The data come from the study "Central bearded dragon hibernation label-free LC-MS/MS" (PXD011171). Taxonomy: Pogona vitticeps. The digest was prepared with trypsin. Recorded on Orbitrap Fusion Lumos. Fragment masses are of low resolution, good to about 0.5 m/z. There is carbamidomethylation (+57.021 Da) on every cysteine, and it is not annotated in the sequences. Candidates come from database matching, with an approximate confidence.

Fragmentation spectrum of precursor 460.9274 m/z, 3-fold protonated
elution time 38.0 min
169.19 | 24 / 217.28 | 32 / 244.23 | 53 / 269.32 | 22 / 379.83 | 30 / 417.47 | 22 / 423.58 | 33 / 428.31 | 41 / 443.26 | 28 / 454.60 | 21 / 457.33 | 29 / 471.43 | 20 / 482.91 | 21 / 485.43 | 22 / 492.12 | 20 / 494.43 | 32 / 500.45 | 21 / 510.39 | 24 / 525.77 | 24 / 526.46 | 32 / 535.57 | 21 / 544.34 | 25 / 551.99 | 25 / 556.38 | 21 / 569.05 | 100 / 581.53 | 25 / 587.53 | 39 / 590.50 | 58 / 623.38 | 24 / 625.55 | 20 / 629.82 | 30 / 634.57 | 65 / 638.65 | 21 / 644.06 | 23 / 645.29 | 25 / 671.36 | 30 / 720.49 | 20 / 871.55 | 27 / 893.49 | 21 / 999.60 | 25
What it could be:
  IMHQTVKDLAPK [0.99]
Chemical formula: C61H105N17O17S
Calculated monoisotopic mass: 1379.7595 Da
Share of listed intensity explained: 42%
From protein: hexokinase (LOC110086784, A0A6J0UWE8)
Order not fixed by the main ion series: T5-V6, K7-D8, L9-A10, P11-K12
Ions assigned: 244.23 [y2], 428.31 [y4], 671.36 [y6], 871.55 [y8], 999.60 [y9], 500.45 [y9++], 569.05 [y10++], 634.57 [y11++], 423.58 [y11+++], 510.39 [b4], 625.55 [y11-H2O++], 217.28 [a2], 379.83 [y10+++ or b10+++]